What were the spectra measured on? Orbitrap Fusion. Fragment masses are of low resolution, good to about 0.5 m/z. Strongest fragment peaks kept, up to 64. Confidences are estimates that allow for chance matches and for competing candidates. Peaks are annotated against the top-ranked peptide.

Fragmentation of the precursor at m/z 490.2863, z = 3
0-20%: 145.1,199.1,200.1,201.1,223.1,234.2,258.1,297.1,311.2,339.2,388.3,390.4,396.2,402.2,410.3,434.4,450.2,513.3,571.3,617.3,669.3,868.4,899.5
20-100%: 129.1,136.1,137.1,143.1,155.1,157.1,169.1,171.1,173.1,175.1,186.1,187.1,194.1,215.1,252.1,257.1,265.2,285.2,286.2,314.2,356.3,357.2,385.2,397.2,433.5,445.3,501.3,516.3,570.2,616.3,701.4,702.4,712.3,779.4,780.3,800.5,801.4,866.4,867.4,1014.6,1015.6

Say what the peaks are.
- y1 +K(+8), 155.1
- y2 +P, 252.1
- y3 +K(+8), 388.3
- y4 +G, 445.3
- y4++, 223.1
- y5 +A, 516.3
- y7 +GQ, 701.4
- y8 +V, 800.5
- y9 +V, 899.5
- y9++, 450.2
- y10 +D, 1014.6
- b2 +VG, 157.1
- b3 +Q, 285.2
- b4 +A, 356.3
- b6 +VD, 570.2
- b7 +V, 669.3
- y1-H2O, 137.1
- y2-H2O, 234.2
- a2, 129.1
- a3, 257.1
- b4-NH3 or y10+++, 339.2
- b6 iso1, 571.3
- y7 iso1, 702.4
- y8 iso1, 801.4
- y10 iso1, 1015.6

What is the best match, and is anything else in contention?
VGQAVDVVGQAGK(+8)PK(+8)
P(correct): 99%

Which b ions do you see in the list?
b2, b3, b4, b6 and b7.

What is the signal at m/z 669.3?
m/z 669.3 is identified as b7, representing the first 7 residues (VGQAVDV), charge 1+.

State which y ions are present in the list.
y1, y2, y3, y4, y5, y7, y8, y9 and y10.